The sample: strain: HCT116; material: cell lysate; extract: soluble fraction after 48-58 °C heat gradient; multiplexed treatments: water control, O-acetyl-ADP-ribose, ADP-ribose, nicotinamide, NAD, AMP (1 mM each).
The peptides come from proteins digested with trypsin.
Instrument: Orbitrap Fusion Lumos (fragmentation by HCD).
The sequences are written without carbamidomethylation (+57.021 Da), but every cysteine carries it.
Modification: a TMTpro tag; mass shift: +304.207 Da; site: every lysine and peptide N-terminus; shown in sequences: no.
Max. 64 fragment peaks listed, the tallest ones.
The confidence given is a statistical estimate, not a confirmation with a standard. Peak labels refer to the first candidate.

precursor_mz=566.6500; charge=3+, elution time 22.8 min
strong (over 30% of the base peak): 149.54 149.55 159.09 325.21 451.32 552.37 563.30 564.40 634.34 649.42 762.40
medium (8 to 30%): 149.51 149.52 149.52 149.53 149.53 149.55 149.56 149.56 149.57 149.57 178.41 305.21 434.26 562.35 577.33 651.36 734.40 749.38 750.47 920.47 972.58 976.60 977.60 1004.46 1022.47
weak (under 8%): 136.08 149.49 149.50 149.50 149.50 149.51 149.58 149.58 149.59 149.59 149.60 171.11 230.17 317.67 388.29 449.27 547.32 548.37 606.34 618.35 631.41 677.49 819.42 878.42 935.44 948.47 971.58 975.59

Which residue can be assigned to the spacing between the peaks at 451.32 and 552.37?
They sit 101.05 apart, and that matches threonine (T) (residue mass 101.05).

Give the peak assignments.
y1+ +K: 451.32
y2+ +T: 552.37
y3+ +P: 649.42
y3++: 325.21
y4+ +T: 750.47
b1+ +E: 434.26
b2+ +E: 563.30
b3+ +A: 634.34
b4+ +Q: 762.40
b5+ +W: 948.47
y3-H2O+: 631.41
a3+: 606.34
a4+: 734.40
imm(W): 159.09
tag ion: 305.21

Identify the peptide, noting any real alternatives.
EEAQWTPTK
Estimated confidence: 99%

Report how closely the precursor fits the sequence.
From the calculated m/z, 566.6500, an error of 0.0 ppm follows.

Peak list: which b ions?
b1, b2, b3, b4 and b5.